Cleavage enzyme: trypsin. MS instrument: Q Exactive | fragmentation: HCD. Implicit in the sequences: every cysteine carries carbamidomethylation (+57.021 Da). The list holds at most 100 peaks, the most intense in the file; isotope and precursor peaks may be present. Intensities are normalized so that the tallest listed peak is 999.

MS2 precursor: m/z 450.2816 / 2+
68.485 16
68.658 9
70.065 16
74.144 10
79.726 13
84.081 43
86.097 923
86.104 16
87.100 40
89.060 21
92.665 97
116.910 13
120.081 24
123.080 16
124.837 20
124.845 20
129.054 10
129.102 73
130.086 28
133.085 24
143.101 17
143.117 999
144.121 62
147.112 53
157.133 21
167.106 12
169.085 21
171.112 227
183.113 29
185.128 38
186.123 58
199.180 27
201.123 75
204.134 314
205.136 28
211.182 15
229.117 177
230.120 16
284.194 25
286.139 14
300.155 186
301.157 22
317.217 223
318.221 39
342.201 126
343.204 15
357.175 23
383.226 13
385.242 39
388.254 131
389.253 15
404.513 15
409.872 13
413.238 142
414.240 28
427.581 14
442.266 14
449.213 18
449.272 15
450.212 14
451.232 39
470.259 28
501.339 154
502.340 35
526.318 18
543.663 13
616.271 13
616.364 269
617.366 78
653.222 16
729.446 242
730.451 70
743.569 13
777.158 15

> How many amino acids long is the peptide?
Length: 9 residues.

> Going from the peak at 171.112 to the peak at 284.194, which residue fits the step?
Measured gap 113.082 versus residue mass 113.084: a match to leucine or isoleucine (L/I).

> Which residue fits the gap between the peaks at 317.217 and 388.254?
Gap of 71.037 observed, consistent with residue mass 71.037 for alanine (A).

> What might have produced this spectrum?
GLLDLALGK [0.99]

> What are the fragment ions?
84.081 -> Imm-K-NH3 | 86.097 -> Imm-L/I | 87.100 -> Imm-L/I 13C | 129.102 -> y1-H2O | 130.086 -> y1-NH3 | 143.117 -> a2 | 144.121 -> a2 13C | 147.112 -> y1 | 157.133 -> int. LA-CO | 171.112 -> b2 | 185.128 -> int. LA | 186.123 -> y2-H2O | 201.123 -> int. LD-CO | 204.134 -> y2 | 205.136 -> y2 13C | 229.117 -> int. LD | 230.120 -> int. LD 13C | 284.194 -> b3 | 300.155 -> int. DLA | 301.157 -> int. DLA 13C | 317.217 -> y3 | 318.221 -> y3 13C | 342.201 -> int. LLD | 343.204 -> int. LLD 13C | 388.254 -> y4 | 413.238 -> int. LDLA | 414.240 -> int. LDLA 13C | 501.339 -> y5 | 502.340 -> y5 13C | 616.364 -> y6 | 617.366 -> y6 13C | 729.446 -> y7 | 730.451 -> y7 13C

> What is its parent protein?
Alpha-amylase 1A (AMY1A, P0DUB6), residues 179 to 187.

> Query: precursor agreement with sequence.
Theoretical m/z 450.2817; mass error -0.1 ppm.